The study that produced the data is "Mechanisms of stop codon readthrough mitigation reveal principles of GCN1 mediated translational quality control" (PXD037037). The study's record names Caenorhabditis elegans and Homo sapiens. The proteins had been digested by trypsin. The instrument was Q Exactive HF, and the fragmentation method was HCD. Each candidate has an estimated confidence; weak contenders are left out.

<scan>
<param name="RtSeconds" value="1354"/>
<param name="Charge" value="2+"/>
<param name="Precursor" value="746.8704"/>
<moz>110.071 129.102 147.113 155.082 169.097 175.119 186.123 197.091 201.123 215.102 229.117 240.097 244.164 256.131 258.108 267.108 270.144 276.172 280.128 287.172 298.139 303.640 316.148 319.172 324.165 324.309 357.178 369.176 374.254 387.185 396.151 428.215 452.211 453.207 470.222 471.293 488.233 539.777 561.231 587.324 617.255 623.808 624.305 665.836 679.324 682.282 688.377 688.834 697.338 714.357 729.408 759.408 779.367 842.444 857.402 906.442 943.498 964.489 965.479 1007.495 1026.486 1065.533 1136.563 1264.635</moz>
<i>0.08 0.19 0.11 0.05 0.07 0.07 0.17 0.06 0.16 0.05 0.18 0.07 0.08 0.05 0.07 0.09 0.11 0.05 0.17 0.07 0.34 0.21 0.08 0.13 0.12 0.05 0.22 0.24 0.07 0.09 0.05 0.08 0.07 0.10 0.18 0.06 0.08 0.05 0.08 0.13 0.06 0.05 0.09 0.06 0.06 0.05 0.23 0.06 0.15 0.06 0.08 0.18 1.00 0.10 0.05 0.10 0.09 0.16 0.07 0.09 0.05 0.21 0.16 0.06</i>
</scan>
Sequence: VEQATK(cam)PSFESGR 0.90
Modifications: carbamidomethylation on K6
Formula: C63H101N19O23
Theoretical neutral mass: 1491.7318 Da
Error: -3.7 ppm
Bonds covered: 8 of 12
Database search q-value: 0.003
Protein: RNA-binding motif protein, X chromosome (RBMX, P38159)
Position in protein: 81-93
Observed mass: 1491.726 Da
Peak labels:
175.119 y1
201.123 a2
229.117 b2
319.172 y3
357.178 b3
428.215 b4
623.808 y11-18^2
624.305 y11-17^2
688.834 y12-17^2
697.338 y12^2
779.367 y7
964.489 y8
1065.533 y9
1136.563 y10
1264.635 y11